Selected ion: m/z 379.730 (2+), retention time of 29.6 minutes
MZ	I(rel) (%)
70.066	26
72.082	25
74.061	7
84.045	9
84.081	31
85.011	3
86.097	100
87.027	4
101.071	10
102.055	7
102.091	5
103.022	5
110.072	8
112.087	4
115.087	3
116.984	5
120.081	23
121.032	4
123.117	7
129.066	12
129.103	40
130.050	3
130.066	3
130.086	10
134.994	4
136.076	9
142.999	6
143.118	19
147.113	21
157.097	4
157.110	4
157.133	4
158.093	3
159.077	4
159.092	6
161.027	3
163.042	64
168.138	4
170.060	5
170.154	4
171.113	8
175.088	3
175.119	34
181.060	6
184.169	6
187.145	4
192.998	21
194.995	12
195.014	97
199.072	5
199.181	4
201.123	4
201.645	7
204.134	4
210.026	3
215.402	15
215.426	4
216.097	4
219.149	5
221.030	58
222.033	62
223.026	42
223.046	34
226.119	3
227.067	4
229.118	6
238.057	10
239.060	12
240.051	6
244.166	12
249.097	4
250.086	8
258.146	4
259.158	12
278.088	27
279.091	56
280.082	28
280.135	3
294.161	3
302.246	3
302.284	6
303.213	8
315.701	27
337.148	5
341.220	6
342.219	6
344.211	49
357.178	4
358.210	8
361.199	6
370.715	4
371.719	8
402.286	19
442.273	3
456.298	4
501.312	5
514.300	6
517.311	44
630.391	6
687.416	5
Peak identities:
  175.12 y1
  303.21 y2
  402.29 y3
  517.31 y4
  259.16 y4(2+)
  630.39 y5
  315.70 y5(2+)
  687.42 y6
  344.21 y6(2+)
  129.07 b2
  357.18 b4
  157.11 y1-H2O
  158.09 y1-NH3
  101.07 a2
  72.08 immonium V
  84.08 immonium K-NH3
  86.10 immonium L/I
  112.09 immonium R-NH3
Peptide candidates: {"AGLDVKR": "99%"}
Molecular formula: C32H59N11O10; Bonds covered: 6 of 6; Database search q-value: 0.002; Peptide ends: one end was not made by the enzyme; Residues whose order the peaks leave open: none

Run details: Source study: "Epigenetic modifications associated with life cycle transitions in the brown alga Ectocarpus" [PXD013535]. Sample from Ectocarpus siliculosus. enzyme=trypsin. Instrument: Q Exactive HF-X (fragmentation by HCD).